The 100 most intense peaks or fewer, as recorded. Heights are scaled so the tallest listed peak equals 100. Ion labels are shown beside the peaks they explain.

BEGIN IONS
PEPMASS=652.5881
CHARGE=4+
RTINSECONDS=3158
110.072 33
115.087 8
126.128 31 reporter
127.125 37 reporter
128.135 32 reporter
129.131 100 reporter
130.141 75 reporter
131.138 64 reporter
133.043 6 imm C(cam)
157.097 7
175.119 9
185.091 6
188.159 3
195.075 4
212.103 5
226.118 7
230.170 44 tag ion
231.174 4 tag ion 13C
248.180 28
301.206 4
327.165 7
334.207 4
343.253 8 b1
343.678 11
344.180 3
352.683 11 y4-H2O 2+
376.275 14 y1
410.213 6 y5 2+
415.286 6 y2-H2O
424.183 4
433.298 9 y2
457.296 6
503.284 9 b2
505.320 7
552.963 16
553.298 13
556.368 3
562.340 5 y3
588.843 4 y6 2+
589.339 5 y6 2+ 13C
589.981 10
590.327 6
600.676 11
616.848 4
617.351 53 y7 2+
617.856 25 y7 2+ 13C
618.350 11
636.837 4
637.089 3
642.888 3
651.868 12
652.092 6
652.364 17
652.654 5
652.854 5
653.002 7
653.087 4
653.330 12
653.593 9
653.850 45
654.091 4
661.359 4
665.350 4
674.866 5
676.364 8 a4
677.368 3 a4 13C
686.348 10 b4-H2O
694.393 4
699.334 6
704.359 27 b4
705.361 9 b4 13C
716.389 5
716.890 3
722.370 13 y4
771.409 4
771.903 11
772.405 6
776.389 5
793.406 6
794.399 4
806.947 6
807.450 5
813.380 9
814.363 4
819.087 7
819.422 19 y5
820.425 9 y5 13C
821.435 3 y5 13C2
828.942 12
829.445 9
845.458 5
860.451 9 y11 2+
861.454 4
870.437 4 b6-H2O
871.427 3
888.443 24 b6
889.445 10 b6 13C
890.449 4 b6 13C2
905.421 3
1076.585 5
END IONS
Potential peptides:
- (+229.16)-LC(+57.02)NSPSPQM(+15.99)NGK(+229.16)PC(+57.02)EGK(+229.16), near certain
Modifications: a TMT 6/10/11-plex tag on the N-terminus, carbamidomethylation on C2, oxidation on M9, a TMT 6/10/11-plex tag on K12, carbamidomethylation on C14 and a TMT 6/10/11-plex tag on K17 | Molecular formula: C100[13C]12H186N27[15N]3O34S3 | Calculated mass: 2606.3223 Da | Explained intensity: 58% | Backbone bonds with an ion: 11 of 16 | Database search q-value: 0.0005 | Protein match: Thrombospondin-1 (THBS1, Q28178) | Location: 461-477 | Organism: Bos taurus | Measured neutral mass: 2606.323 Da

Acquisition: This sample is of Bos taurus origin. Conditions of this sample: material: serum. The protease used was trypsin. Recorded on Q Exactive.